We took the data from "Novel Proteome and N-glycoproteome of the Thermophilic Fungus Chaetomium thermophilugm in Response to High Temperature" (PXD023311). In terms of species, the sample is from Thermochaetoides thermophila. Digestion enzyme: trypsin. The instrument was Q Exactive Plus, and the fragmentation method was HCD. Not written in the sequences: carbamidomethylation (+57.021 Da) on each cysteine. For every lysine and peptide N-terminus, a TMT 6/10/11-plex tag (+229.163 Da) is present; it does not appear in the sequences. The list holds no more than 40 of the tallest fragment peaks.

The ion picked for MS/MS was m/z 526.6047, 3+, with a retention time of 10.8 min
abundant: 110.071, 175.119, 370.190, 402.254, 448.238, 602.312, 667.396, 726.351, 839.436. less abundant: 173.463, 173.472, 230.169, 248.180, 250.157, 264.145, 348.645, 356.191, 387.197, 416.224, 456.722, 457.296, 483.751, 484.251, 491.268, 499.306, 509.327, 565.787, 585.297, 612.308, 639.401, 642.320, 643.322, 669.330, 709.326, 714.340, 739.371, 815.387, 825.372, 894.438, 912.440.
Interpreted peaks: 726.351 = y7 | 602.312 = b3 | 110.071 = imm(H) | 448.238 = b1 | 839.436 = y8 | 370.190 = b4^2+ | 175.119 = y1 | 669.330 = y6 | 739.371 = b4 | 387.197 = y3 | 230.169 = intact tag | 612.308 = y5 | 483.751 = b7^2+ | 709.326 = y7-NH3 | 565.787 = y11^2+
Interpretation: W(diox)PGHLGGPQPDR (0.90)
Mods: dioxidation on W1 | Molecular formula: C67[13C]4H105N20[15N]O20 | Theoretical neutral mass: 1576.7949 Da | Intensity explained: 61% | Cleavages seen: 8 of 11 | From protein: D-isomer specific 2-hydroxyacid dehydrogenase NAD-binding domain-containing protein (CTHT_0064520, G0SEP8) | Protein positions: 127-138 | Organism: Chaetomium thermophilum | Observed mass: 1576.792 Da | Residues the ladder does not order: P2-G3, P8-Q9, P10-D11